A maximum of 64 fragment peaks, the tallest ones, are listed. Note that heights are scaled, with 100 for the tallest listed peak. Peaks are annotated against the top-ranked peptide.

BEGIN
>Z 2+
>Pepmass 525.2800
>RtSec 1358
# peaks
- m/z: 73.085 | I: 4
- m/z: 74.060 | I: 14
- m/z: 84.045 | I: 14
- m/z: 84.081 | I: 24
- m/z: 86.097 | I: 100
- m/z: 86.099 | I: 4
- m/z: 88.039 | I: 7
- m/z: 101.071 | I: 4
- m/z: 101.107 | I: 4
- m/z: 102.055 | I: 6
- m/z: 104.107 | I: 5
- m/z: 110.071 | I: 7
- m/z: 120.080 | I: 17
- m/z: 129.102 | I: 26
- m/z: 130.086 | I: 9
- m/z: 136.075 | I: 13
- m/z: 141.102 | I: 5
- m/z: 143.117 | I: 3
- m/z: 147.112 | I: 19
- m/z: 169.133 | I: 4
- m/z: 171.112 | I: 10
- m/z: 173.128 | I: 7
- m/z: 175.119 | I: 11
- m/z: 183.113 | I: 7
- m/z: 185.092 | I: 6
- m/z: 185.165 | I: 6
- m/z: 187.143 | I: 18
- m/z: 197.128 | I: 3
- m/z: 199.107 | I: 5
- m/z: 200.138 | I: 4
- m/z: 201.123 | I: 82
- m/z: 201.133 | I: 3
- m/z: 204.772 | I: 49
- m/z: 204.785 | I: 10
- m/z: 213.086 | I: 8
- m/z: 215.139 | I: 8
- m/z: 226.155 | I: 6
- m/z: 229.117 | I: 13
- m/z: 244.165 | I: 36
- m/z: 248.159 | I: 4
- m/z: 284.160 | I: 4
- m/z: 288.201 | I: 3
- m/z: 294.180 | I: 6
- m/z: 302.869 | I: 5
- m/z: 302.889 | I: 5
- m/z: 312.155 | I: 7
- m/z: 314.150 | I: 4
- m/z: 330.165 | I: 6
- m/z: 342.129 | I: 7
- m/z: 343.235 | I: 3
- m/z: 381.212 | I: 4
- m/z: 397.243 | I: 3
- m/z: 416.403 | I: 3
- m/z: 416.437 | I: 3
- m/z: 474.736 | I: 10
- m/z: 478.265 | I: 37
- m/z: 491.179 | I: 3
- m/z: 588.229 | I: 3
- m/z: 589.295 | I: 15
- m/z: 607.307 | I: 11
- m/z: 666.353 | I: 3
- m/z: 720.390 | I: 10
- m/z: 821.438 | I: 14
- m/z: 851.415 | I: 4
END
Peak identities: T immonium = 74.06, K-NH3 immonium = 84.08, L/I immonium = 86.10, a1+ = 88.04, K immonium = 101.11, F immonium = 120.08, y1-H2O+ = 129.10, y1-NH3+ = 130.09, y1+ = 147.11, internal-PS = 185.09, internal-LT-CO = 187.14, internal-LT-H2O = 197.13, a2+ = 201.12, internal-LT = 215.14, b2+ = 229.12, y2+ = 294.18, b3-H2O+ = 312.16, b3+ = 330.17, y3+ = 381.21, y4+ = 478.27, y5-H2O+ = 589.30, y5+ = 607.31, y6+ = 720.39, y7+ = 821.44
Likeliest peptide: DLTIQ[Deamidated]PSFK
P(correct): 99%
Chemical formula: C48H76N10O16 | Calculated monoisotopic mass: 1048.5441 Da | Precursor error: +1.3 ppm | From protein: Titin (Ttn, A2ASS6) | Residues: 26096-26104 | Protein's organism: Mus musculus | Order not fixed by the main ion series: D1-L2

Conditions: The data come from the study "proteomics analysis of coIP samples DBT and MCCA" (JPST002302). Origin (species): Mus musculus. Experimental condition: genotype: wild type; treatment: anti-MCCA antibody pull-down. The proteins underwent trypsin digestion. Measured on Q Exactive (HCD).